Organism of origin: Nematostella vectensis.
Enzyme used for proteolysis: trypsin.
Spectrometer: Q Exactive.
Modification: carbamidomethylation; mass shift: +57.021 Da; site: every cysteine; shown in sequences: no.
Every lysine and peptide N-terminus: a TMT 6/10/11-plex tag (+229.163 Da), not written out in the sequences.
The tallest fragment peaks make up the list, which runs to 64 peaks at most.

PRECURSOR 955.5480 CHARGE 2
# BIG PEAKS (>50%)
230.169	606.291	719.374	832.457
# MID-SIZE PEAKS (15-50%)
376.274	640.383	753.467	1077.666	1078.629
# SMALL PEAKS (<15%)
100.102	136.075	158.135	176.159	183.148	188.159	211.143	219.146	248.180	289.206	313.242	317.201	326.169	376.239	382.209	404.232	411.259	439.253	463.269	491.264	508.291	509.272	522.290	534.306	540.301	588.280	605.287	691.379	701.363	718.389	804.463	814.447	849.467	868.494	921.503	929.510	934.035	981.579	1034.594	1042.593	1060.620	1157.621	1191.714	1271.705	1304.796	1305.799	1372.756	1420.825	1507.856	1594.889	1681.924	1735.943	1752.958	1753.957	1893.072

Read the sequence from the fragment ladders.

The precursor ion at m/z 955.5480 carries charge 2+, so its neutral mass is 1909.081 Da.

y fragments, read from the C-terminus, starting with one water and one proton (19.018):
y1 376.274: +357.256 = K(+229.16)
y3 640.383: +264.109 = perhaps T + Y (order unknown)
y4 753.467: +113.084 = L/I
y5 868.494: +115.027 = D
y6 981.579: +113.085 = L/I
y7 1078.629: +97.050 = P
y8 1191.714: +113.085 = L/I
y9 1304.796: +113.082 = L/I
Delta (MH+ - last y): 605.29 = a gap that this step does not resolve

Starting from a proton (1.007), the b series reads from the N-terminus:
b1 317.201: +316.194 = S with the terminal +229.16
b2 404.232: +87.031 = S
b3 491.264: +87.032 = S
b4 606.291: +115.027 = D
b5 719.374: +113.083 = L/I
b6 832.457: +113.083 = L/I
b7 929.510: +97.053 = P
b8 1042.593: +113.083 = L/I
b9 1157.621: +115.028 = D

Reading, N- to C-terminus: SSSDLLPLDL(264.109 Da)K (unresolved stretches are given as masses). Leu and Ile weigh the same, so both are written L.

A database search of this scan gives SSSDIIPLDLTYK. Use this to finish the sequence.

- TY: calculated 264.111, observed 264.109
Peptide mass: 1909.081 Da (calculated).

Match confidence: firm
Peak identities:
136.075 Imm-Y
183.148 int(IP-CO)
211.143 int(IP)
230.169 cleaved tag
289.206 a1
317.201 b1
326.169 int(PLD)
376.239 a2
376.274 y1
404.232 b2
439.253 int(DIIP)
463.269 a3
491.264 b3
540.301 int(PLDLT)
588.280 b4-H2O
606.291 b4
640.383 y3
691.379 a5
701.363 b5-H2O
719.374 b5
753.467 y4
804.463 a6
814.447 b6-H2O
832.457 b6
868.494 y5
929.510 b7
981.579 y6
1042.593 b8
1060.620 y7-H2O
1078.629 y7
1157.621 b9
1191.714 y8
1304.796 y9